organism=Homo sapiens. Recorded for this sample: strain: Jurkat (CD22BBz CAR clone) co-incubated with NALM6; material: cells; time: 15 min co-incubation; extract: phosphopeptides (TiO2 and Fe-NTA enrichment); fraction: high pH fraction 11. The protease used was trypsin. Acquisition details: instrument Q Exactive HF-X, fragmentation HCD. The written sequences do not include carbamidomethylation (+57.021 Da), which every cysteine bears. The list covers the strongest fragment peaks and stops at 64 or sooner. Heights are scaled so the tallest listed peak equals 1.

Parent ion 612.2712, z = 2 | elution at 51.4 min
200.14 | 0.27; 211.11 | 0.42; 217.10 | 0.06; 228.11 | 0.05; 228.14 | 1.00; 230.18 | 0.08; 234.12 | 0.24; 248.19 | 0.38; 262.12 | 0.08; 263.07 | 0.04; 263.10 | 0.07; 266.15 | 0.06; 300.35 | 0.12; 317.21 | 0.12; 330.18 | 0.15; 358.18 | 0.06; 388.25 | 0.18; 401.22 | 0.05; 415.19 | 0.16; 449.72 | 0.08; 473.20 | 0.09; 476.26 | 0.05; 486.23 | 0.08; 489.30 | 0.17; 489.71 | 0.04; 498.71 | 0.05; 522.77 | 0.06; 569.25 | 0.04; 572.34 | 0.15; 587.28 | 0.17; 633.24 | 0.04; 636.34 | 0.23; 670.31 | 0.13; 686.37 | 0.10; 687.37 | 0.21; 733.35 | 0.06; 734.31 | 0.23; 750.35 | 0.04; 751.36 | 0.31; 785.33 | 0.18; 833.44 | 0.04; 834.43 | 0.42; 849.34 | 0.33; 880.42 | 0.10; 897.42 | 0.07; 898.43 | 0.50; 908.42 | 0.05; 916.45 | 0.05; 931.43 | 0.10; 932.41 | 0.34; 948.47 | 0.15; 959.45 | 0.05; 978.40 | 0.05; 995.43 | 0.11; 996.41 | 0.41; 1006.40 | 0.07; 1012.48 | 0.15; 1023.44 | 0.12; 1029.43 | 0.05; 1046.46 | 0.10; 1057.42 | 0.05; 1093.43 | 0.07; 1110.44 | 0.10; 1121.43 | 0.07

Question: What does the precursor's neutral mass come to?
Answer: Multiplying (m/z − 1.00728) by 2 gives a neutral mass of 1222.528 Da.

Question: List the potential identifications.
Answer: LNFDM(ox)TAS(ph)PK(+4) (99%)

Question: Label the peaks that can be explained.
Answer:
200.14 → a2
211.11 → b2-NH3
228.14 → b2
230.18 → y2-H2O
234.12 → int NF-CO
248.19 → y2
262.12 → int NF
263.07 → int DM(ox)
263.10 → int FD
317.21 → y3-H3PO4
358.18 → b3-NH3
388.25 → y4-H3PO4
415.19 → y3
449.72 → y8-H3PO4++
473.20 → b4-NH3
486.23 → y4
489.30 → y5-H3PO4
498.71 → y8++
587.28 → y5
636.34 → y6-H3PO4
670.31 → y6-CH4SO
734.31 → y6
751.36 → y7-H3PO4
849.34 → y7
898.43 → y8-H3PO4
932.41 → y8-CH4SO
978.40 → y8-H2O
996.41 → y8
1012.48 → y9-H3PO4
1046.46 → y9-CH4SO
1093.43 → y9-NH3
1110.44 → y9

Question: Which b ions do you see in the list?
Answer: b2.

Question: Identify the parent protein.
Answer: MYND-type zinc finger-containing chromatin reader ZMYND8 (ZMYND8, Q9ULU4), residues 399 to 408.

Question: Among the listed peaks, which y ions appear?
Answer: y2, y3, y4, y5, y6, y7, y8 and y9.